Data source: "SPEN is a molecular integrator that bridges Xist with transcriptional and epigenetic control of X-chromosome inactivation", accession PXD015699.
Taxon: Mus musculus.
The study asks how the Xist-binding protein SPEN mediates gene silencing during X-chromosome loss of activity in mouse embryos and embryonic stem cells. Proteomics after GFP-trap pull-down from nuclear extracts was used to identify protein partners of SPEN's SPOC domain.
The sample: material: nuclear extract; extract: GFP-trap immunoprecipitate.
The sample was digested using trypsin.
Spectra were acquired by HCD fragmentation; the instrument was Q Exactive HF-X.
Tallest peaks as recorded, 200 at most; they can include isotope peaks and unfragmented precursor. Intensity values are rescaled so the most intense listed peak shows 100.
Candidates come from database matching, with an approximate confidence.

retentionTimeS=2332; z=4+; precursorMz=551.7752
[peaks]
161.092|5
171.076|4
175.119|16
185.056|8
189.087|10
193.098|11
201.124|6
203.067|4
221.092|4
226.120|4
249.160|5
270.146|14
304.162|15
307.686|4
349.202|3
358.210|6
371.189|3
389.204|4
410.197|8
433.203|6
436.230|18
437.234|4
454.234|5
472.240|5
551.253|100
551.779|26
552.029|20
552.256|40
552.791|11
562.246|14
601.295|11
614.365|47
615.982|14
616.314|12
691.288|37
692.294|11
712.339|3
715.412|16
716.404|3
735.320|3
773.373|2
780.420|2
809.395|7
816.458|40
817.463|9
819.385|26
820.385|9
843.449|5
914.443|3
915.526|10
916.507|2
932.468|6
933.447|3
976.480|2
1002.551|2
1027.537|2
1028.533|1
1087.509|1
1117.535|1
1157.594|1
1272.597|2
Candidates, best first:
1) DDKLRTETQNALKEEEER	99%
PTMs: none; Precursor error: +0.0 ppm; Matched intensity: 37%; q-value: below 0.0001; Source protein: Transcriptional regulator ATRX (Atrx, Q61687); Location: 1471-1488; Species: Mus musculus
Peak labels:
175.119: y1
304.162: y2
433.203: y3
562.246: y4
691.288: y5
819.385: y6
410.197: y6++
932.468: y7
615.982: y15+++
472.240: b4
601.295: b10++
171.076: b3-H2O++
454.234: b4-H2O
203.067: a2
551.779: parent++++
552.029: parent++++ 13C
616.314: y15+++ 13C
692.294: y5 13C
820.385: y6 13C